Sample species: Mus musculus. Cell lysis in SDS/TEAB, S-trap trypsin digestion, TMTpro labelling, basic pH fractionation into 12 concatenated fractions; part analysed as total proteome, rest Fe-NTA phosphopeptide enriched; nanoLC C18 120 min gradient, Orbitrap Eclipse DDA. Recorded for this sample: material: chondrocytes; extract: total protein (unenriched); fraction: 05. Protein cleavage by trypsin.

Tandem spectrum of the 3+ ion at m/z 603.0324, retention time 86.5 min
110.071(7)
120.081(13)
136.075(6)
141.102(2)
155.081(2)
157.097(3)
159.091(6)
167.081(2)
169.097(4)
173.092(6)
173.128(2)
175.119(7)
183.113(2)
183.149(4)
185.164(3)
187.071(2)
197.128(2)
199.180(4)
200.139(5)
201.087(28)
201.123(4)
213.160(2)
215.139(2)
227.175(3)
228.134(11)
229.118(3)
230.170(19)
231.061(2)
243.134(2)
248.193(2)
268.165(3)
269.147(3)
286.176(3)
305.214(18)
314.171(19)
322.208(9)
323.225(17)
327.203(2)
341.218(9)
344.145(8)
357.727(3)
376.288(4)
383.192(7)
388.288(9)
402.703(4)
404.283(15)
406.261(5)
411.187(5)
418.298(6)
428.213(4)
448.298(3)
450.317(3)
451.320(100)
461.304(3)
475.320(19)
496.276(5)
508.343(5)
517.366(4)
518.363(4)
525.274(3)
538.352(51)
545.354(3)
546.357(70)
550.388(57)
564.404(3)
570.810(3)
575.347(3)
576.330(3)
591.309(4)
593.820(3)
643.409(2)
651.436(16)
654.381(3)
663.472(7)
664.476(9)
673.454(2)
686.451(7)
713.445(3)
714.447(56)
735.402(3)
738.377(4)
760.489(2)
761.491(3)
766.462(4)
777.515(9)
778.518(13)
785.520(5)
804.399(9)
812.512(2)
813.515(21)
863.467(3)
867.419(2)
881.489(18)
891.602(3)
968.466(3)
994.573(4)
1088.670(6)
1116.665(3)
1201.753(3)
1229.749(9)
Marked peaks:
ion	m/z
int AP-CO	141.102
int AP	169.097
int IS-CO	173.128
int IS-H2O	183.113
int VL-CO	185.164
int IS	201.123
int VL	213.160
int LN[+0.9840]	229.118
int N[+0.9840]D	231.061
int PAV	268.165
whole tag	305.214
int LN[+0.9840]D	344.145
a1	376.288
b1	404.283
y1	451.320
b2	475.320
int PAVLN[+0.9840]	496.276
a3	518.363
y2	538.352
b3	546.357
b4	643.409
y3	651.436
a5	686.451
b5	714.447
y4	766.462
a6	785.520
b6	813.515
y5	881.489
y6	994.573
ID: [+304.2071]-VAAPAVLN[+0.9840]DISK[+304.2071] (confidence 0.99)
Modified residues: a TMTpro tag on the N-terminus, deamidation on N8 and a TMTpro tag on K12
Calculated monoisotopic mass: 1806.0748 Da
Error: +0.3 ppm
Share of listed intensity explained: 51%
Bonds covered: 11 of 11
Taxon: Mus musculus
Precursor neutral mass: 1806.075 Da